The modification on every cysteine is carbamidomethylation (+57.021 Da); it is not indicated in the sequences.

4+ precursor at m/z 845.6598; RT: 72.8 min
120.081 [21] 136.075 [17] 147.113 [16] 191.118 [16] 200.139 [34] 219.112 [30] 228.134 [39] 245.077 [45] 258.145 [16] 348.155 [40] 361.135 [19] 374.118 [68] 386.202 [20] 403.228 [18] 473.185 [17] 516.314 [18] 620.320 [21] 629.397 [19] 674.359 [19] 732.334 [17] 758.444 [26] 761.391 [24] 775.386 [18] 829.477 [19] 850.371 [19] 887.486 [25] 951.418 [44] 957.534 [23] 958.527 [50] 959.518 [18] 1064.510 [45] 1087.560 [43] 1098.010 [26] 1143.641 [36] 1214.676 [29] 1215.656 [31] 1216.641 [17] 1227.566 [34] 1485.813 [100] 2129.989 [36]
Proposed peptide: HSQSVHVPQCPANTNLLWEGYSLSGNVAASR
ID confidence: 60%
Not ruled out: something unlisted 40%
Observed mass: 3378.610 Da
Peak assignments:
imm(Y): 136.075
y7: 674.359
y8: 761.391
b7: 775.386
Probably co-isolated: ASSDLQEAEELLQQK, charge 2, m/z 844.92; its peaks: y1 147.113, b4 361.135, y3 403.228, y4 516.314, y5 629.397, y6 758.444, y7 887.486, y8 958.527, y9 1087.560

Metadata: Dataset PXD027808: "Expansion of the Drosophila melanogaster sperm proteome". The specimen is from Drosophila melanogaster. Conditions of this sample: strain: w1118; material: sperm from seminal vesicles; time: 7 days old; medium: cornmeal medium. The digest was prepared with trypsin. Recorded on Q Exactive.